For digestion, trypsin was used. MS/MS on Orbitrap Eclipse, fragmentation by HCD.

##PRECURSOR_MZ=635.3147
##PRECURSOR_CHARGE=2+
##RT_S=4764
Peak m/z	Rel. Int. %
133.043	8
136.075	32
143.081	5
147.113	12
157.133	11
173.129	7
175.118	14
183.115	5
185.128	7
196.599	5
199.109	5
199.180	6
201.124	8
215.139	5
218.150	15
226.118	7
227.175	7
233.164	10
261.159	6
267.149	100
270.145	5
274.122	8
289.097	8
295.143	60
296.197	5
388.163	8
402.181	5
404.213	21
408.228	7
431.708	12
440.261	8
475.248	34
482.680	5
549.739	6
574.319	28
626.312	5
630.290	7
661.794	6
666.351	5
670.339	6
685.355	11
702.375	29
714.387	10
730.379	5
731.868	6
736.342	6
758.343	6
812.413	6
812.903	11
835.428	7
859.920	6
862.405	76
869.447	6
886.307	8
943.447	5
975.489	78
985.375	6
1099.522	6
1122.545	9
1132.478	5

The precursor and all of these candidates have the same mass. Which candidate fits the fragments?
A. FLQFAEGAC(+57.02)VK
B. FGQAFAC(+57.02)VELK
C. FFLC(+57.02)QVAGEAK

C fits best. How many b and y ions match? 3 for A, 2 for B and 12 for C.

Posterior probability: 99%
Interpreted peaks: {"y1": 147.113, "y2": 218.150, "y4": 404.213, "y5": 475.248, "y6": 574.319, "y7": 702.375, "y8": 862.405, "y8++": 431.708, "y9": 975.489, "y10": 1122.545, "b2": 295.143, "b3": 408.228, "y2-NH3": 201.124, "y7-NH3": 685.355, "a2": 267.149, "parent-H2O++": 626.312, "int. FL-CO": 233.164, "int. FL": 261.159, "int. LC(+57.02)": 274.122, "int. C(+57.02)Q": 289.097, "int. C(+57.02)QV": 388.163, "int. LC(+57.02)Q": 402.181, "imm C(cam)": 133.043}